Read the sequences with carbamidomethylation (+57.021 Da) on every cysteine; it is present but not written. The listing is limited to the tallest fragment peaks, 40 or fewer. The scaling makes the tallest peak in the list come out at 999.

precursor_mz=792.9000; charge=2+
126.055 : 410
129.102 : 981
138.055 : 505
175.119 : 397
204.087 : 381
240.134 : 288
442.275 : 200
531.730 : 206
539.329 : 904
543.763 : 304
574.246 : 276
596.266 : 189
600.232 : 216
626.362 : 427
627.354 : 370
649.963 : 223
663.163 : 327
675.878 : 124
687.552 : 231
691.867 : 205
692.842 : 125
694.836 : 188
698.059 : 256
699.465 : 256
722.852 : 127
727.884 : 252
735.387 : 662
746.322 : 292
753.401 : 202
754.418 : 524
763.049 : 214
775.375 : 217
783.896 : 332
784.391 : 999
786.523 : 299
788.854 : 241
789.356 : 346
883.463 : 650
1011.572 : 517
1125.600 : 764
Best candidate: DSEKNKEQSPPGLR
Confidence: 99%
Modified residues: none | Chemical formula: C65H109N21O25 | Precursor mass error: -3.1 ppm | Matched intensity: 46% | Order not fixed by the main ion series: P11-L13
Fragment assignments: 175.12 [y1]; 442.28 [y4]; 539.33 [y5]; 574.25 [b5]; 626.36 [y6]; 627.35 [y11²⁺]; 691.87 [y12²⁺]; 735.39 [y13²⁺]; 754.42 [y7]; 783.90 [precursor-H2O²⁺]; 784.39 [precursor-NH3²⁺]; 883.46 [y8]; 1125.60 [y10]

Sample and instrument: The biological material was derived from Homo sapiens. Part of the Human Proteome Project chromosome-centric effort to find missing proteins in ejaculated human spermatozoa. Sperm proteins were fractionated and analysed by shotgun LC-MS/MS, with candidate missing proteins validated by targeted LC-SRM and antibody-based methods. Sample conditions: material: ejaculated spermatozoa. Digested with trypsin. Fragmentation was done with HCD.